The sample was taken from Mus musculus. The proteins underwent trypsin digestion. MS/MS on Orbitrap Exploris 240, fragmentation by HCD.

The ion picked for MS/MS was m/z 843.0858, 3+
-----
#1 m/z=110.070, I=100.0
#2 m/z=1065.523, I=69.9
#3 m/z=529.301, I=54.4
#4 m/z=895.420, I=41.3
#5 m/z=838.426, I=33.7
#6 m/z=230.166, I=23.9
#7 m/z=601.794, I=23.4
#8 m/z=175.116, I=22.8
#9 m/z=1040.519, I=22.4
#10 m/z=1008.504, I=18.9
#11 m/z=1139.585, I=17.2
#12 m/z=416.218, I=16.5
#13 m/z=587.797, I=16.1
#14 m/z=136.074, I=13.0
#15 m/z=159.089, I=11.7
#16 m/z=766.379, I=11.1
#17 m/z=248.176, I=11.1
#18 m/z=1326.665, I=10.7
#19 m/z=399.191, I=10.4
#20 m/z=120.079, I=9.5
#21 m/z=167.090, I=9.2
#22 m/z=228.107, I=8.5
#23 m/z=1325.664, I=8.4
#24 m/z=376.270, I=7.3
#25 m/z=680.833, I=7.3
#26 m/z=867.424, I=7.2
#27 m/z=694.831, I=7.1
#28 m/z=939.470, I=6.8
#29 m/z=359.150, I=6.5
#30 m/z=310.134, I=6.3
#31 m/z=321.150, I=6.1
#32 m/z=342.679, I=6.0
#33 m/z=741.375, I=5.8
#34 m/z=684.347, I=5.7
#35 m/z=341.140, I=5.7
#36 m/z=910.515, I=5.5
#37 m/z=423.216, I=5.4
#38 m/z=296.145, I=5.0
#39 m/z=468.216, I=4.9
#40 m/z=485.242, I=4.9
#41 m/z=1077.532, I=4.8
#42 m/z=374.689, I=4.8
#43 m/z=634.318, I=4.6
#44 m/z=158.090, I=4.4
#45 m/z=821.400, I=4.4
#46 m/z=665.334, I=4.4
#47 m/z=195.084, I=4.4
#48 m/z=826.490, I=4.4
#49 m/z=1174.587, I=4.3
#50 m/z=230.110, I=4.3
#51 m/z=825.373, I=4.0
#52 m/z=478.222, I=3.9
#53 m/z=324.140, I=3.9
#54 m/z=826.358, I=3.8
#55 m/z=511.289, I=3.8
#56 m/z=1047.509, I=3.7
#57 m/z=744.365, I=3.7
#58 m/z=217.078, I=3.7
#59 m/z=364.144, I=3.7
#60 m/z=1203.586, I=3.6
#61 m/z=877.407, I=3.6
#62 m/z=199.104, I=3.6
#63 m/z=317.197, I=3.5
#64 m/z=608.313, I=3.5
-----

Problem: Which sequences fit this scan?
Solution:
  [+229.1629]-SFGSGTELGHWVTTPPDIPGSR | 99%

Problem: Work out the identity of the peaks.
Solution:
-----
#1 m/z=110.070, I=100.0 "imm. H"
#2 m/z=1065.523, I=69.9 "b9"
#3 m/z=529.301, I=54.4 "y5"
#4 m/z=895.420, I=41.3 "b7"
#5 m/z=838.426, I=33.7 "y8"
#6 m/z=230.166, I=23.9 "intact tag"
#7 m/z=601.794, I=23.4 "b10(2+)"
#8 m/z=175.116, I=22.8 "y1"
#9 m/z=1040.519, I=22.4 "y10"
#10 m/z=1008.504, I=18.9 "b8"
#11 m/z=1139.585, I=17.2 "y11"
#12 m/z=416.218, I=16.5 "y4"
#13 m/z=587.797, I=16.1 "?"
#14 m/z=136.074, I=13.0 "?"
#15 m/z=159.089, I=11.7 "imm. W"
#16 m/z=766.379, I=11.1 "b6"
#17 m/z=248.176, I=11.1 "?"
#18 m/z=1326.665, I=10.7 "y12 iso1"
#19 m/z=399.191, I=10.4 "y4-NH3"
#20 m/z=120.079, I=9.5 "imm. F"
#21 m/z=167.090, I=9.2 "internal GH-CO"
#22 m/z=228.107, I=8.5 "?"
#23 m/z=1325.664, I=8.4 "y12"
#24 m/z=376.270, I=7.3 "?"
#25 m/z=680.833, I=7.3 "?"
#26 m/z=867.424, I=7.2 "a7"
#27 m/z=694.831, I=7.1 "b11(2+)"
#28 m/z=939.470, I=6.8 "y9"
#29 m/z=359.150, I=6.5 "?"
#30 m/z=310.134, I=6.3 "internal PPD"
#31 m/z=321.150, I=6.1 "?"
#32 m/z=342.679, I=6.0 "?"
#33 m/z=741.375, I=5.8 "y7"
#34 m/z=684.347, I=5.7 "?"
#35 m/z=341.140, I=5.7 "?"
#36 m/z=910.515, I=5.5 "?"
#37 m/z=423.216, I=5.4 "internal PPDI"
#38 m/z=296.145, I=5.0 "internal HW-CO"
#39 m/z=468.216, I=4.9 "?"
#40 m/z=485.242, I=4.9 "?"
#41 m/z=1077.532, I=4.8 "?"
#42 m/z=374.689, I=4.8 "?"
#43 m/z=634.318, I=4.6 "?"
#44 m/z=158.090, I=4.4 "y1-NH3"
#45 m/z=821.400, I=4.4 "y8-NH3"
#46 m/z=665.334, I=4.4 "b5"
#47 m/z=195.084, I=4.4 "internal GH"
#48 m/z=826.490, I=4.4 "?"
#49 m/z=1174.587, I=4.3 "?"
#50 m/z=230.110, I=4.3 "?"
#51 m/z=825.373, I=4.0 "?"
#52 m/z=478.222, I=3.9 "?"
#53 m/z=324.140, I=3.9 "internal HW"
#54 m/z=826.358, I=3.8 "?"
#55 m/z=511.289, I=3.8 "y5-H2O"
#56 m/z=1047.509, I=3.7 "b18-H2O(2+)"
#57 m/z=744.365, I=3.7 "b12(2+)"
#58 m/z=217.078, I=3.7 "?"
#59 m/z=364.144, I=3.7 "?"
#60 m/z=1203.586, I=3.6 "?"
#61 m/z=877.407, I=3.6 "b7-H2O"
#62 m/z=199.104, I=3.6 "internal TP"
#63 m/z=317.197, I=3.5 "b1"
#64 m/z=608.313, I=3.5 "b4"
-----

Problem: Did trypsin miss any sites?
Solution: Zero.

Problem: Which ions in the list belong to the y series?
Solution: y1, y4, y5, y7, y8, y9, y10, y11 and y12.